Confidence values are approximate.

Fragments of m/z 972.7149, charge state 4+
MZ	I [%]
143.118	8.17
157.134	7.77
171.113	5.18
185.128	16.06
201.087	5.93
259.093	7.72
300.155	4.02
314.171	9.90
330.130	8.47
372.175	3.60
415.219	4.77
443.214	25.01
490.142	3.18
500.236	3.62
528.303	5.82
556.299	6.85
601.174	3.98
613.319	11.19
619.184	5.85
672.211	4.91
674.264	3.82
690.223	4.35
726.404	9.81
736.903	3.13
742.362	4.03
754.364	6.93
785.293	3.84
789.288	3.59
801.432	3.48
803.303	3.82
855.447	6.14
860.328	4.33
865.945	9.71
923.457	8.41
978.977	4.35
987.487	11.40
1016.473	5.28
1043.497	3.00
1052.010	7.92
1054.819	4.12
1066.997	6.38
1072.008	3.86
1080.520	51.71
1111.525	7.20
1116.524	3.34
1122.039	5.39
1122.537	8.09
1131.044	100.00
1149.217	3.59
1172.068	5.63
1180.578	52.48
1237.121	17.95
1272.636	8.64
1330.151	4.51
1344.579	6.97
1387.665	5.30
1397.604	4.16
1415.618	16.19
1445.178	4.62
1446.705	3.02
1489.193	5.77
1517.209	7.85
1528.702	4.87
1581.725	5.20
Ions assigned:
ion	m/z
y11++	736.903
y13++ +EE	865.945
y14++ +D	923.457
y15++ +Q	987.487
y16++ +E	1052.010
y17++ +G	1080.520
y18++ +T	1131.044
y18+++	754.364
y19++ +V	1180.578
y20++ +L	1237.121
y21++ +A	1272.636
y22++ +D	1330.151
y23++ +D	1387.665
y24++ +D	1445.178
y26++ +GS	1517.209
y27++ +E	1581.725
y27+++	1054.819
y29+++ +GI	1111.525
y30+++ +I	1149.217
b2 +IA	185.128
b3 +E	314.171
b4 +E	443.214
b5 +I	556.299
b6 +G	613.319
b7 +I	726.404
b8 +E	855.447
b13	1344.579
b14 +A	1415.618
b15 +L	1528.702
y15-NH3++	978.977
y16-NH3++	1043.497
y17-NH3++	1072.008
y18-H2O++	1122.039
y18-NH3++	1122.537
y19-NH3++	1172.068
b14-H2O	1397.604
a2	157.134
a4	415.219
a5	528.303
internal IG-CO	143.118
internal IG	171.113
internal AE	201.087
internal EE	259.093
internal EIG	300.155
internal AEE	330.130
internal EEI	372.175
Match: IAEEIGIEGSDDDALVTGEQDEELSRWEQEQIRK
Confidence: 99%
Formula: C163H259N45O65 | Matched intensity: 87% | Bond coverage: 20 of 33 | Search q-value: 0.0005 | Protein match: PAX3- and PAX7-binding protein 1 (PAXBP1, Q9Y5B6) | Residues: 286-319 | Neutral mass: 3886.830 Da

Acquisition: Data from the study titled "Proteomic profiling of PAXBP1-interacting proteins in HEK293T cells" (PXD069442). Organism: Homo sapiens. Coomassie-stained gel slices destained, reduced (DTT), alkylated (iodoacetamide), trypsin-digested overnight; peptides on Acclaim PepMap C18 nano-column, EASY-nLC 1200, Orbitrap Exploris 480 with FAIMS (CV -45 V), DDA, HCD NCE 29%. Protein digestion was performed with trypsin. The experiment used HCD for fragmentation.